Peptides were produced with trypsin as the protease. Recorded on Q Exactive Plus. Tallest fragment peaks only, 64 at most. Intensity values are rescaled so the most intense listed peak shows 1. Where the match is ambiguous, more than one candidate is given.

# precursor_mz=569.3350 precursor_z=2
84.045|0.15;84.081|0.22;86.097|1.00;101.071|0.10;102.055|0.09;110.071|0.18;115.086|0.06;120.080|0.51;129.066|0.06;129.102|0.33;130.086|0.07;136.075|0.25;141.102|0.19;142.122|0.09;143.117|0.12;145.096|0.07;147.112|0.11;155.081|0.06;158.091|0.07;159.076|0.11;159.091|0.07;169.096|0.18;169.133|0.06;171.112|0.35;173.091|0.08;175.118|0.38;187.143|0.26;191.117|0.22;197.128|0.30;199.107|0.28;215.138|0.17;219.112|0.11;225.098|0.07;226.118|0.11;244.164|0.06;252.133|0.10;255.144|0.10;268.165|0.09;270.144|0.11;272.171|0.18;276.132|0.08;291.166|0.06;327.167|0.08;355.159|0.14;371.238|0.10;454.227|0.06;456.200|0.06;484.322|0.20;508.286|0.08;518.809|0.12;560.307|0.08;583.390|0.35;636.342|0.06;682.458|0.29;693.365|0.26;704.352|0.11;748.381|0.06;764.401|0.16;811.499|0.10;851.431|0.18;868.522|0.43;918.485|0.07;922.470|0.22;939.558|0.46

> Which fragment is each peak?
{"175.118": "y1", "272.171": "y2", "371.238": "y3", "484.322": "y4", "583.390": "y5", "682.458": "y6", "811.499": "y7", "868.522": "y8", "939.558": "y9", "518.809": "y10^2+", "199.107": "b2", "270.144": "b3", "327.167": "b4", "158.091": "y1-NH3", "255.144": "y2-NH3", "252.133": "b3-H2O", "171.112": "a2", "101.071": "int AG-CO", "129.066": "int AG", "141.102": "int PA-CO", "169.096": "int PA", "169.133": "int VP-CO", "197.128": "int VP", "226.118": "int PAG", "355.159": "int PAGE", "454.227": "int PAGEV", "84.045": "immonium E-H2O", "86.097": "immonium L/I", "102.055": "immonium E"}

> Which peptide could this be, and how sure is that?
TPAGEVVIVPR
Confidence: confident
Another precursor seems to contribute: LTASAGGAFSVR (2+, m/z 568.81): b2 215.138, y4 508.286, y6 636.342, y7 693.365, y8 764.401, y9 851.431, y10 922.470